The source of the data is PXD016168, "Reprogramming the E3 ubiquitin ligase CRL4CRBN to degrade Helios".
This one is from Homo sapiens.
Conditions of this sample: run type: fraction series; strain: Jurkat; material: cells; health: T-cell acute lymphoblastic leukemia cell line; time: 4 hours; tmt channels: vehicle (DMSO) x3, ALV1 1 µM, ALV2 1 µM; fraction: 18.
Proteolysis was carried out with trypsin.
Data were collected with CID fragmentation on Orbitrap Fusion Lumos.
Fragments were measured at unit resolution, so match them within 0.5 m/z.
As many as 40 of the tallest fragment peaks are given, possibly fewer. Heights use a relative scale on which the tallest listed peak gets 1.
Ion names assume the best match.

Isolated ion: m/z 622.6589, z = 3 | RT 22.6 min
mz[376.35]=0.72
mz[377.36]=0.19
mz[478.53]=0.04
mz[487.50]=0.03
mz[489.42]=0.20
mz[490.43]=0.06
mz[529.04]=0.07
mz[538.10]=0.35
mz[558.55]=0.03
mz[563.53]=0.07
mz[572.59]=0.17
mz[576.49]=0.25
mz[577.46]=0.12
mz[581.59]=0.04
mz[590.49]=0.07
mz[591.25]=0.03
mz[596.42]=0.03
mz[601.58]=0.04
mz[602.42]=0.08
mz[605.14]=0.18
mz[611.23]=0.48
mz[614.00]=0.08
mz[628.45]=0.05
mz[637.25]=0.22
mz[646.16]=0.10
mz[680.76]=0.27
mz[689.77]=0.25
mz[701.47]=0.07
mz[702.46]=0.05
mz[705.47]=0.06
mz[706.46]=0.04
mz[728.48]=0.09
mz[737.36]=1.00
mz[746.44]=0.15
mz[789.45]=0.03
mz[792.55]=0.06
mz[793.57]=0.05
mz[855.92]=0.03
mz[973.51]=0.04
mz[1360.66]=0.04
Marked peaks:
376.35,y1
377.36,y1 isotope
478.53,b8-18^2
487.50,b8^2
489.42,y2
490.43,y2 isotope
529.04,b9-18^2
538.10,b9^2
572.59,b10-18^2
576.49,y3
577.46,y3 isotope
581.59,b10^2
602.42,a4
637.25,b11-18^2 or b11-17^2
646.16,b11^2
680.76,b12-18^2 or b12-17^2
689.77,b12^2
701.47,b5
705.47,y4
792.55,y5
973.51,b8
1360.66,b12-17
Peptide matches: {"[+229.1629]-NDNGASGQTSESIK[+229.1629]": "99%"}
Modifications: a TMT 6/10/11-plex tag on the N-terminus and a TMT 6/10/11-plex tag on K14
Molecular formula: C70[13C]8H130N20[15N]2O30
Theoretical neutral mass: 1864.9532 Da
Bond coverage: 7 of 13
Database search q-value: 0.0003
Protein's organism: Homo sapiens
Observed mass: 1864.955 Da